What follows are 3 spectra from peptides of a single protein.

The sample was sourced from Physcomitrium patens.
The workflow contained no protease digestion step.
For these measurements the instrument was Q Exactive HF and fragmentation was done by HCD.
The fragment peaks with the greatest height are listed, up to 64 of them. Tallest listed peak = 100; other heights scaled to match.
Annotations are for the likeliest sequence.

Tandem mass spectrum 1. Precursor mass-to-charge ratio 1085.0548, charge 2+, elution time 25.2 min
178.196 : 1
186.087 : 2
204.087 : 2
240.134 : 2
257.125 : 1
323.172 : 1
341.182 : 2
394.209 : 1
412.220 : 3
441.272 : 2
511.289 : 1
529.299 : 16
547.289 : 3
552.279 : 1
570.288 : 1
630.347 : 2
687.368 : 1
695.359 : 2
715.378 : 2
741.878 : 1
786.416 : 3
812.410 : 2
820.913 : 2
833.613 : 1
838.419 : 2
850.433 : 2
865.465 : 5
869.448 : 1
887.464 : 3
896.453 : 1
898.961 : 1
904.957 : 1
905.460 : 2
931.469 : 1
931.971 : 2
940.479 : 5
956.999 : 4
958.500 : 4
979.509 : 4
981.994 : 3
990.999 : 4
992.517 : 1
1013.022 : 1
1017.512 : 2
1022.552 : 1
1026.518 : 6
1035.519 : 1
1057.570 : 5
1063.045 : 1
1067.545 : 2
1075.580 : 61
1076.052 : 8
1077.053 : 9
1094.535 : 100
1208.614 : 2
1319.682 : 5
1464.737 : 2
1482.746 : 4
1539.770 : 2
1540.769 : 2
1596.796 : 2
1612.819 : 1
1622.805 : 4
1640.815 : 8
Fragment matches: 1094.54 = b11 | 1075.58 = y11 | 529.30 = y6 | 1640.82 = b16 | 1076.05 = prec-H2O^2+ | 1026.52 = b21^2+ | 1057.57 = y11-H2O | 940.48 = b19^2+ | 1319.68 = b13 | 865.47 = b9 | 1482.75 = b14 | 1622.81 = b16-H2O | 991.00 = b20^2+ | 957.00 = y19^2+ | 979.51 = b10 | 412.22 = internal-PAATA | 981.99 = b20-H2O^2+ | 547.29 = internal-PKYGT | 1017.51 = b21-H2O^2+ | 341.18 = internal-DPK | 931.97 = b19-NH3^2+ | 850.43 = y9 | 905.46 = b18^2+ isotope | 240.13 = internal-PAA | 820.91 = b16^2+ | 630.35 = y7 | 695.36 = b7 | 1540.77 = b15 isotope | 1464.74 = b14-H2O | 186.09 = b2 | 1539.77 = b15 | 992.52 = y20^2+ | 931.47 = b19-H2O^2+ | 904.96 = b18^2+ | 687.37 = y8 | 741.88 = b14^2+ | 257.13 = b3 | 511.29 = y6-H2O | 1612.82 = a16
Shortlist:
#1 ANAPGQRAVNDPKYGTPAATAV | 99%

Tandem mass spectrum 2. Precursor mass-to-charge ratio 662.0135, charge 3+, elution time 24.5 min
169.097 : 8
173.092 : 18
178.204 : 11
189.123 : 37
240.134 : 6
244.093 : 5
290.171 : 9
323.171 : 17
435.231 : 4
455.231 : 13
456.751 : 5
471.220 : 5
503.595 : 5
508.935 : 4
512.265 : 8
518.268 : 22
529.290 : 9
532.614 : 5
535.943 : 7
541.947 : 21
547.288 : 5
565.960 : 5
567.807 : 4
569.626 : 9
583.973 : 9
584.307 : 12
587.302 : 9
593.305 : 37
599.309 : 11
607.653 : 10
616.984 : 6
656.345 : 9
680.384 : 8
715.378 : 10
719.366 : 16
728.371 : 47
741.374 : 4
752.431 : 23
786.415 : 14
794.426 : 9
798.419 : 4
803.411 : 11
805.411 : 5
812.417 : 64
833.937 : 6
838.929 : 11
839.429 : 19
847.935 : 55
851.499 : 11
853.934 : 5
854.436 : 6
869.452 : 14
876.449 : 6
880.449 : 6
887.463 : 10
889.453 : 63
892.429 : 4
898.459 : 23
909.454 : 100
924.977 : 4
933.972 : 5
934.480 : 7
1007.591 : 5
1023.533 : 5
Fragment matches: 909.45 = b9 | 812.42 = b16^2+ | 889.45 = b18-H2O^2+ | 847.94 = b17^2+ | 728.37 = b14^2+ | 189.12 = y2 | 898.46 = b18^2+ | 839.43 = b17-NH3^2+ | 173.09 = internal-AT | 719.37 = b14-H2O^2+ | 455.23 = b9^2+ | 803.41 = b16-H2O^2+ | 838.93 = b17-H2O^2+ | 794.43 = b8 | 290.17 = y3 | 680.38 = b7 | 169.10 = b2 | 934.48 = b19^2+ isotope | 240.13 = internal-PAA | 933.97 = b19^2+ | 547.29 = internal-PKYGT | 924.98 = b19-H2O^2+ | 567.81 = b11^2+ | 892.43 = b9-NH3
Shortlist:
#1 APGQRAVNDPKYGTPAATAV | 99%

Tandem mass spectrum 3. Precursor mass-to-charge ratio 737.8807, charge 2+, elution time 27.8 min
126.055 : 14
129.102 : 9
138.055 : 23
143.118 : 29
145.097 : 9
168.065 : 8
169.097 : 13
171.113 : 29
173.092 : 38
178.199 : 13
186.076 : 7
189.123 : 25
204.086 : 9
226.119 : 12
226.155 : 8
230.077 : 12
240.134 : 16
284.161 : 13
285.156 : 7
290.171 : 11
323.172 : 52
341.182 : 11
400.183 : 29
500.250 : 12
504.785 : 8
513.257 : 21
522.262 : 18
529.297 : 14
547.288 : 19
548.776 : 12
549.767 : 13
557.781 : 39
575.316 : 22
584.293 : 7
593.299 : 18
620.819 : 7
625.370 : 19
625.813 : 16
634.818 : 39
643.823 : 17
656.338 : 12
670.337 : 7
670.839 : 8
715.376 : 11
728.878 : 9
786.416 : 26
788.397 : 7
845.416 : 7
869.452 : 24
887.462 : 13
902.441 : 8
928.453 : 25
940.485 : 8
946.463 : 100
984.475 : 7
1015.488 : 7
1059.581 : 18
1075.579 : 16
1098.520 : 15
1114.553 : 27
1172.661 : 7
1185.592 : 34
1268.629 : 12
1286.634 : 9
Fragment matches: 946.46 = b9 | 634.82 = b13-H2O^2+ | 557.78 = b11^2+ | 173.09 = internal-AT | 1185.59 = b12 | 143.12 = a2 | 171.11 = b2 | 400.18 = b4 | 1114.55 = b11 | 928.45 = b9-H2O | 189.12 = y2 | 513.26 = b10-H2O^2+ | 547.29 = internal-PKYGT | 593.30 = b12^2+ | 522.26 = b10^2+ | 643.82 = b13^2+ | 1075.58 = y11 | 240.13 = internal-PAA | 529.30 = y6 | 169.10 = internal-PA | 230.08 = internal-ND | 548.78 = b11-H2O^2+ | 1268.63 = b13-H2O | 290.17 = y3 | 341.18 = internal-DPK | 728.88 = prec-H2O^2+ | 1286.63 = b13 | 145.10 = internal-AT-CO | 670.84 = b14-H2O^2+ isotope | 226.16 = internal-PK | 670.34 = b14-H2O^2+ | 285.16 = b3 | 788.40 = b7 | 584.29 = b12-H2O^2+ | 845.42 = b8
Shortlist:
#1 AVNDPKYGTPAATAV | 99%

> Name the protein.
Uncharacterized protein (LOC112281375, A9SPV7).

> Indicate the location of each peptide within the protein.
ANAPGQRAVNDPKYGTPAATAV (153-174), APGQRAVNDPKYGTPAATAV (155-174), AVNDPKYGTPAATAV (160-174).

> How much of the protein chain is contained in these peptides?
The covered part amounts to 22 of 174 residues (13%).